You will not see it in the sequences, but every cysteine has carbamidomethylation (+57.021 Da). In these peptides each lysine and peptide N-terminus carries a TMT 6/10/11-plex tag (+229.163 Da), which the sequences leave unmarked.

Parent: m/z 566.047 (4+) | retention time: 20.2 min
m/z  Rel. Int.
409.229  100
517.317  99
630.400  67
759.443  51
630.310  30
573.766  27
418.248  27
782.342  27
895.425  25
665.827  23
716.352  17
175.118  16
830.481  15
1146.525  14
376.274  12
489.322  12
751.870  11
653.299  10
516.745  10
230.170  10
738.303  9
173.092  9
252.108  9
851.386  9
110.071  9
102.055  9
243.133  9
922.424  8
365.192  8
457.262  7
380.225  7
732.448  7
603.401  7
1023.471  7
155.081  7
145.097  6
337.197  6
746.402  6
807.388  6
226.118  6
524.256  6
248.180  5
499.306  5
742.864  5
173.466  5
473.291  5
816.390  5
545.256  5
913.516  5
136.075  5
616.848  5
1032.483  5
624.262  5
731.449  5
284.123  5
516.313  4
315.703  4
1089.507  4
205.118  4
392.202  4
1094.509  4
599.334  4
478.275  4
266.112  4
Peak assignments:
102.055  Imm-E
110.071  Imm-H
145.097  int(AT-CO)
155.081  int(AT-H2O)
173.092  int(AT)
175.118  y_1
205.118  y_3(2+)
230.170  tag ion
243.133  int(LE)
252.108  int(GGH)
365.192  int(LGGH)
392.202  y_3-NH3
409.229  y_3
418.248  b_2
489.322  a_3
499.306  b_3-H2O
516.745  y_8(2+)
517.317  b_3
524.256  y_4
545.256  y_9(2+)
573.766  y_10(2+)
630.310  y_11(2+)
630.400  b_4
653.299  y_5
665.827  y_12(2+)
716.352  y_13(2+)
731.449  a_5
742.864  y_14-H2O(2+)
751.870  y_14(2+)
759.443  b_5
782.342  y_6
807.388  y_15-H2O(2+)
816.390  y_15(2+)
830.481  b_6
895.425  y_7
913.516  b_7-H2O
1032.483  y_8
1089.507  y_9
1146.525  y_10
Interpretation: STVLEATALGGHLEEDPHR [99%]
Modified residues: only the fixed ones
Explained intensity: 82%
Bond coverage: 16 of 18
From protein: Uncharacterized protein (CTHT_0055110, G0SBX2)

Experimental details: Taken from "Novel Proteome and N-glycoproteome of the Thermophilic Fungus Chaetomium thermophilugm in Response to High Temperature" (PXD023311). Sample organism: Thermochaetoides thermophila. Sample details: strain: CGMCC 3.17990; material: mycelium; medium: CCM medium; time: 3 days growth; temperature: 30, 50 and 55 °C mixed in one TMT set; fraction: 7. Proteins were proteolysed with trypsin. Setup: Q Exactive Plus, HCD.